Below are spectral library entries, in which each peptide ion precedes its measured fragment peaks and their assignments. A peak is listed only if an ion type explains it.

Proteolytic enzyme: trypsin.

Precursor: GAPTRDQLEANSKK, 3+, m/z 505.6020
```text
129.0659: 29 [b2]
129.1023: 45 [y1-H2O]
130.0869: 10 [y1-NH3]
147.1126: 25 [y1]
275.2083: 3 [y2]
299.6499: 13 [b6^2]
462.9153: 77 [y12^3]
470.2366: 6 [int(PTRD)]
476.2814: 6 [y4]
547.3206: 18 [y5]
594.8243: 6 [y10^2]
598.2932: 12 [b6]
636.3408: 3 [y11-H2O^2]
636.8312: 3 [y11-NH3^2]
645.3440: 20 [y11^2]
658.3480: 5 [y6-H2O]
676.3613: 18 [y6]
684.8632: 7 [y12-H2O^2]
685.3573: 13 [y12-NH3^2]
693.8699: 100 [y12^2]
711.3787: 3 [int(PTRDQL)]
```
Confidence: 98%

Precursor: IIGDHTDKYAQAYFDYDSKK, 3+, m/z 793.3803
```text
199.1804: 100 [a2]
227.1745: 51 [b2]
362.2379: 36 [y3]
640.3304: 30 [y5]
657.3304: 12 [b12^2]
752.3602: 9 [b7]
755.3549: 35 [y6]
787.3904: 9 [precursor-H2O^3]
902.4219: 63 [y7]
990.4705: 31 [y16^2]
1048.4816: 9 [y8-NH3]
1065.4896: 70 [y8]
1067.9900: 9 [y18-NH3^2]
1076.4960: 70 [y18^2]
1114.5515: 11 [b10]
1136.5270: 59 [y9]
1224.5780: 21 [b11-H2O]
1335.6378: 10 [y11]
```
Confidence: 99%

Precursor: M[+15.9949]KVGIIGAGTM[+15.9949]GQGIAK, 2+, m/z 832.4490
```text
129.1028: 65 [y1-H2O]
130.0862: 11 [y1-NH3]
147.1131: 43 [y1]
212.1394: 52 [b2-CH4SO]
218.1506: 32 [y2]
259.1111: 10 [b2-NH3]
270.1814: 13 [int(VGI)]
276.1360: 76 [b2]
375.2115: 15 [b3]
388.2574: 11 [y4]
481.3173: 26 [b5-CH4SO]
517.3183: 11 [a5]
545.3117: 72 [b5]
573.3378: 9 [y6]
594.3993: 28 [b6-CH4SO]
630.4051: 7 [a6]
658.3958: 47 [b6]
768.4493: 48 [b8-H2O]
786.4561: 13 [b8]
823.9260: 30 [precursor-NH3^2]
878.4385: 28 [y9]
942.4979: 61 [y11-CH4SO]
949.4934: 15 [y10]
1006.4996: 100 [y11]
1055.5864: 46 [y12-CH4SO]
1119.5785: 98 [y12]
1388.7742: 41 [y15]
```
Confidence: 99%